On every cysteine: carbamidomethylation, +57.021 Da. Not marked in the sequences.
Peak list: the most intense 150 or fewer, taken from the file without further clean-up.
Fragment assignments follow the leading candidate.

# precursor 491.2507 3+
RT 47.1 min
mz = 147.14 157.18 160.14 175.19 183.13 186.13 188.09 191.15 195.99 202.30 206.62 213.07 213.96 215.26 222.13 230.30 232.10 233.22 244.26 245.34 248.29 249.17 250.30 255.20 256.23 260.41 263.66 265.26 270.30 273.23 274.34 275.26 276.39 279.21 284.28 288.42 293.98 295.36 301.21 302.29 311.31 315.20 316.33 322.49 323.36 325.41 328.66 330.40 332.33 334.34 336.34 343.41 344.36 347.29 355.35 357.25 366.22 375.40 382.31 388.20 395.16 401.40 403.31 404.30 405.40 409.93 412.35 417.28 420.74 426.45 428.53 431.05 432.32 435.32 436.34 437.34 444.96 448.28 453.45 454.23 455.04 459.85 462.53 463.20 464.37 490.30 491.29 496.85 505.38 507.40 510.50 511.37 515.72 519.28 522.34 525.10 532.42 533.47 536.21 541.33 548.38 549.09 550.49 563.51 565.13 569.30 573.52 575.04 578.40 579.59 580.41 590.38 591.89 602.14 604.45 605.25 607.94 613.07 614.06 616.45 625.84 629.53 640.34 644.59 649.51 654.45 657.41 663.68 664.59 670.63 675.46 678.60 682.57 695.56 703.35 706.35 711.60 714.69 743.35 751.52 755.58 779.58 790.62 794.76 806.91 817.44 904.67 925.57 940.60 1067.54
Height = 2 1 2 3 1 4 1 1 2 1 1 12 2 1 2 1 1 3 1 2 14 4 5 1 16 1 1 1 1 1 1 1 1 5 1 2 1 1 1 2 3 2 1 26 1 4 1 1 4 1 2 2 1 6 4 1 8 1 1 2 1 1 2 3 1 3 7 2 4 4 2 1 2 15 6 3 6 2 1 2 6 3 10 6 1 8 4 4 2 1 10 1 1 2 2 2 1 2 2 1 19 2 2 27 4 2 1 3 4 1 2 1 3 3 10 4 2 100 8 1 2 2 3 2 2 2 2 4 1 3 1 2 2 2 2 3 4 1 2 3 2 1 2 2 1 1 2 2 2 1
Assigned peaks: y1 at 175.19; b2 at 248.29; y2 at 322.49; b3 at 347.29; b4 at 404.30; b4 M+1 at 405.40; y3 at 435.32; y3 M+1 at 436.34; b9-H2O++ at 510.50; y4 at 548.38; y9++ at 563.51; y10++ at 613.07; b11++ at 649.51
Possible sequences:
  SCVGKYNDLLFR (confidence 0.99)
PTMs: only the fixed ones; Chemical formula: C65H102N18O19S; Precursor error: +0.9 ppm; Explained intensity: 40%; Bonds covered: 7 of 11

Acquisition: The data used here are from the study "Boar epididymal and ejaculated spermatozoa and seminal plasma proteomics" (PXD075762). organism=Sus scrofa domesticus. The proteins were cleaved with trypsin. The peptide ions were fragmented by CID; the mass spectrometer was LTQ Orbitrap Velos. Fragment masses are of low resolution, good to about 0.5 m/z.